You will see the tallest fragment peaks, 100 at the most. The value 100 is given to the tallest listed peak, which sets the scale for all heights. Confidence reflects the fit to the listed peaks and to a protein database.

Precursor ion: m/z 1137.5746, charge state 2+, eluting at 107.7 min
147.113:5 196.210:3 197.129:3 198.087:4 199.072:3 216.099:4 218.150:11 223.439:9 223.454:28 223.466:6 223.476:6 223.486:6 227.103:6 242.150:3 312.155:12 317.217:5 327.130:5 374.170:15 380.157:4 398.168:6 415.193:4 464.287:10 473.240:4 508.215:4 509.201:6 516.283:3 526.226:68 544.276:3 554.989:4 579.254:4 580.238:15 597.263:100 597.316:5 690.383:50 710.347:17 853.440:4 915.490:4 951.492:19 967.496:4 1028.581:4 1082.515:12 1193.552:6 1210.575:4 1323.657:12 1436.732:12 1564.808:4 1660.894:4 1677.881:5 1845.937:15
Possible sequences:
1. [Gln->pyro-Glu]-QATNQALQLLQDNYPEFVAK (very high)
Modifications: cyclisation to pyroglutamate on the N-terminus
Formula: C102H156N26O33
Theoretical neutral mass: 2273.1328 Da
Mass error: +0.8 ppm
Matched intensity: 78%
Bond coverage: 15 of 19
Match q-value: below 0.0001
Source protein: Patellin-3 (KK1_022437, A0A151TP77)
Residues: 262-281
Neutral mass: 2273.135 Da
Fragment annotation:
597.26: b6
526.23: b5
690.38: y6
951.49: b9
710.35: b7
580.24: b6-NH3
374.17: int PEF
1436.73: y12
1082.52: y9
1323.66: y11
218.15: y2
464.29: y4
227.10: int PE
398.17: b4
1193.55: y10-NH3
509.20: b5-NH3
147.11: y1
317.22: y3
1677.88: y14
579.25: b6-H2O
415.19: int ATNQ
1210.58: y10
380.16: b4-H2O
853.44: y7
473.24: int PEFV
1564.81: y13
508.22: b5-H2O
967.50: y8
216.10: int TN
198.09: int TN-H2O
544.28: int PEFVA
242.15: int LQ

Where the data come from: The sample originates from Cajanus cajan. Recorded for this sample: material: leaf. The peptides come from proteins digested with trypsin. Which instrument? Q Exactive HF.